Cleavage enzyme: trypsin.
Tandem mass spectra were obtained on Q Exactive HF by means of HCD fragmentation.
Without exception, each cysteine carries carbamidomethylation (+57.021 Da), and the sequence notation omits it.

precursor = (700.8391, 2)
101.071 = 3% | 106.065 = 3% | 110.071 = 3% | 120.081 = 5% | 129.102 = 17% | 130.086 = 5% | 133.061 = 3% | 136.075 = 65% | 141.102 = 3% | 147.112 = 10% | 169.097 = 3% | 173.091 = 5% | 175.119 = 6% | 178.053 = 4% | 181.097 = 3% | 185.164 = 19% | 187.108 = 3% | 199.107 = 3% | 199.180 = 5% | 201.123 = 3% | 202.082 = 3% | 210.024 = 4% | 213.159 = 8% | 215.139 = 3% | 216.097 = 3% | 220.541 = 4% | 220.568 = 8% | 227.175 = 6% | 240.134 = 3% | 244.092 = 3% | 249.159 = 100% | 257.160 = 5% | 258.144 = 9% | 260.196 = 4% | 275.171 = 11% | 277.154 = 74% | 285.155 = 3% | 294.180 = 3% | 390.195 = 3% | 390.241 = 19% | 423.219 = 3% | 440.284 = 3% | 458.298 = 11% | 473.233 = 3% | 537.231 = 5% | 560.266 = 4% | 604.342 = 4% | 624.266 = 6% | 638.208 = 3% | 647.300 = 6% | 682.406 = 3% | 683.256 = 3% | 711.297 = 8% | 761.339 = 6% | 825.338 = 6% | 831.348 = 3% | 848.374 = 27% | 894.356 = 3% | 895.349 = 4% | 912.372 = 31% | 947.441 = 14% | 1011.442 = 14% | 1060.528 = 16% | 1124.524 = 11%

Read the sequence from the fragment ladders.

Precursor at m/z 700.8391 and 2+, hence neutral mass 1399.664 Da.

y series read C-terminus first; origin at water plus a proton (19.018):
y1 147.112: +128.094 = K
y2 275.171: +128.059 = Q
y3 390.195: +115.024 = D
y4 537.231: +147.036 = M(+15.99)
y5 624.266: +87.035 = S
y6 711.297: +87.031 = S
y7 825.338: +114.041 = N
y8 912.372: +87.034 = S
y9 1011.442: +99.070 = V
y10 1124.524: +113.082 = L/I
MH+ exceeds the last y ion by 276.15, corresponding to a gap that could be L/I + Y

b-ion series, N-terminus onward, starting at 1.007 (a proton):
b2 277.154: +276.147 = a gap that could be L/I + Y
b3 390.241: +113.087 = L/I

Putting the steps together: {276.147}LVSNSSM(+15.99)DQK. This is not a full sequence. L is written for L/I.

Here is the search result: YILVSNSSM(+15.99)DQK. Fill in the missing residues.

276.147: YI, 276.147 by calculation
The whole peptide comes to 1399.665 Da, against 1399.664 measured.

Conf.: 99%
What each peak is: {"Imm-Q": 101.071, "y1-H2O": 129.102, "y1-NH3": 130.086, "Imm-Y": 136.075, "y1": 147.112, "int. VS-H2O": 169.097, "int. LV-CO": 185.164, "int. VS": 187.108, "int. IL-CO": 199.180, "int. SN": 202.082, "int. LV": 213.159, "int. DQ-CO": 216.097, "int. IL": 227.175, "int. DQ": 244.092, "a2": 249.159, "y2-H2O": 257.160, "y2-NH3": 258.144, "y2": 275.171, "b2": 277.154, "y3": 390.195, "b3": 390.241, "y4-CH4SO": 473.233, "y4": 537.231, "y5-CH4SO": 560.266, "y5": 624.266, "y6-CH4SO": 647.300, "y6": 711.297, "y7-CH4SO": 761.339, "y7": 825.338, "y8-CH4SO": 848.374, "y8-H2O": 894.356, "y8-NH3": 895.349, "y8": 912.372, "y9-CH4SO": 947.441, "y9": 1011.442, "y10-CH4SO": 1060.528, "y10": 1124.524}